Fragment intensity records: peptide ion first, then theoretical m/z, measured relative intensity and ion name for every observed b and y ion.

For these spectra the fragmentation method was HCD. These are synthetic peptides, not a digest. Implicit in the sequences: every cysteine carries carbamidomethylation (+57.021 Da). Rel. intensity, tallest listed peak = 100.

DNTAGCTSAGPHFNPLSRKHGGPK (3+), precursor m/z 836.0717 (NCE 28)
147.113, 4% <y(1)> / 230.077, 24% <b(2)> / 244.166, 4% <y(2)> / 331.125, 22% <b(3)>
358.208, 6% <y(4)> / 402.162, 6% <b(4)> / 459.183, 4% <b(5)> / 495.267, 8% <y(5)>
538.820, 2% <y(10)^2> / 595.841, 4% <y(11)^2> / 669.375, 6% <y(12)^2> / 786.431, 16% <y(14)^2>
814.942, 30% <y(15)^2> / 850.461, 22% <y(16)^2> / 893.977, 30% <y(17)^2> / 944.500, 38% <y(18)^2>
1024.516, 32% <y(19)^2> / 1053.026, 100% <y(20)^2> / 1076.632, 4% <y(10)> / 1088.545, 44% <y(21)^2>
1139.069, 16% <y(22)^2>

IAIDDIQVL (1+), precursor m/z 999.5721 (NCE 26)
185.128, 6% <b(2)> / 298.213, 5% <b(3)> / 359.229, 13% <y(3)> / 413.239, 11% <b(4)>
472.313, 3% <y(4)> / 528.266, 100% <b(5)> / 641.350, 41% <b(6)> / 769.409, 62% <b(7)>
815.451, 3% <y(7)> / 868.477, 67% <b(8)>

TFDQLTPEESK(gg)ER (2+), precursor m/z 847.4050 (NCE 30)
175.119, 2% <y(1)> / 249.123, 10% <b(2)> / 364.150, 8% <b(3)> / 492.209, 9% <b(4)>
494.738, 4% <y(7)^2> / 545.262, 2% <y(8)^2> / 546.299, 1% <y(3)> / 605.293, 7% <b(5)>
633.331, 6% <y(4)> / 706.341, 5% <b(6)> / 762.374, 5% <y(5)> / 891.417, 2% <y(6)>
988.469, 100% <y(7)> / 1089.517, 43% <y(8)> / 1202.601, 14% <y(9)> / 1330.660, 3% <y(10)>
1445.687, 4% <y(11)>

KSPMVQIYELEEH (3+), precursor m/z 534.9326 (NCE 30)
156.077, 68% <y(1)> / 216.134, 5% <b(2)> / 222.617, 1% <b(4)^2> / 264.127, 4% <y(4)^2>
272.152, 12% <b(5)^2> / 285.119, 35% <y(2)> / 313.187, 2% <b(3)> / 336.181, 38% <b(6)^2>
392.723, 6% <b(7)^2> / 410.180, 24% <y(6)^2> / 414.162, 32% <y(3)> / 444.228, 50% <b(4)>
466.722, 3% <y(7)^2> / 474.255, 2% <b(8)^2> / 527.246, 75% <y(4)> / 530.751, 2% <y(8)^2>
543.296, 61% <b(5)> / 656.289, 76% <y(5)> / 671.354, 94% <b(6)> / 694.332, 3% <y(11)^2>
784.439, 52% <b(7)> / 819.352, 100% <y(6)> / 932.436, 29% <y(7)> / 947.502, 4% <b(8)>
1060.495, 2% <y(8)> / 1076.544, 4% <b(9)>

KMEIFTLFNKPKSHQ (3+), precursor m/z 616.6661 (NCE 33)
147.076, 96% <y(1)> / 260.143, 10% <b(2)> / 284.135, 25% <y(2)> / 298.661, 6% <y(5)^2>
362.709, 6% <y(6)^2> / 371.167, 25% <y(3)> / 375.696, 2% <b(6)^2> / 389.185, 10% <b(3)>
419.730, 6% <y(7)^2> / 432.238, 2% <b(7)^2> / 493.264, 15% <y(8)^2> / 499.262, 8% <y(4)>
502.269, 12% <b(4)> / 549.806, 8% <y(9)^2> / 596.315, 100% <y(5)> / 600.330, 15% <y(10)^2>
649.338, 10% <b(5)> / 673.864, 23% <y(11)^2> / 675.368, 2% <b(11)^2> / 724.410, 15% <y(6)>
730.406, 13% <y(12)^2> / 750.385, 13% <b(6)> / 794.928, 25% <y(13)^2> / 838.453, 23% <y(7)>
851.461, 10% <b(14)^2> / 860.448, 27% <y(14)^2> / 863.470, 13% <b(7)> / 985.521, 15% <y(8)>
1010.538, 6% <b(8)> / 1098.605, 6% <y(9)> / 1124.581, 2% <b(9)> / 1199.653, 4% <y(10)>